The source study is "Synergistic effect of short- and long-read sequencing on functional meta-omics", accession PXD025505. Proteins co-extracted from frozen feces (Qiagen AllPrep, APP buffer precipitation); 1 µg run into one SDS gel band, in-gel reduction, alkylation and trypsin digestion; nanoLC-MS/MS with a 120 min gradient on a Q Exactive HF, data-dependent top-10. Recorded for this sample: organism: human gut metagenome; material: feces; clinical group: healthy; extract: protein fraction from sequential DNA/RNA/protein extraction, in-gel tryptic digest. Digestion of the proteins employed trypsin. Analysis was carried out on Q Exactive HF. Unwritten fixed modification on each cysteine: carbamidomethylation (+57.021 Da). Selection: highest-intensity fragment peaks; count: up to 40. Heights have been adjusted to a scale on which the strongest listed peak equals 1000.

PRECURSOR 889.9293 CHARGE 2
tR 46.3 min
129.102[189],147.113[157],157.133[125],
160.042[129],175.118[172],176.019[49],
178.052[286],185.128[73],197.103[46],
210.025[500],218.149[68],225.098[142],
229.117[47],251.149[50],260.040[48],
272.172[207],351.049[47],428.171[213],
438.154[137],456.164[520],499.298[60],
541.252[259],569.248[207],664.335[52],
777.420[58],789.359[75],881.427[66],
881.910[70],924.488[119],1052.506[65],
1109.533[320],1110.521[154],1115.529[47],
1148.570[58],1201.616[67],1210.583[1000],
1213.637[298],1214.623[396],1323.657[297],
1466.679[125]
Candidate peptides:
  ALQCGTSHFLGQNFAK | 90%
Formula: C78H119N23O23S; Calculated mass: 1777.8570 Da; Share of listed intensity explained: 17%; Bond coverage: 8 of 15; Residues the ladder does not order: A1-L2, C4-T6, S7-H8, G11-F14
Peak annotations: 129.102 -> y1-H2O; 147.113 -> y1; 157.133 -> a2; 185.128 -> b2; 218.149 -> y2; 664.335 -> y6; 777.420 -> y7; 789.359 -> y14-NH3^2; 881.427 -> p-NH3^2; 924.488 -> y8; 1115.529 -> b10; 1148.570 -> y10; 1466.679 -> y13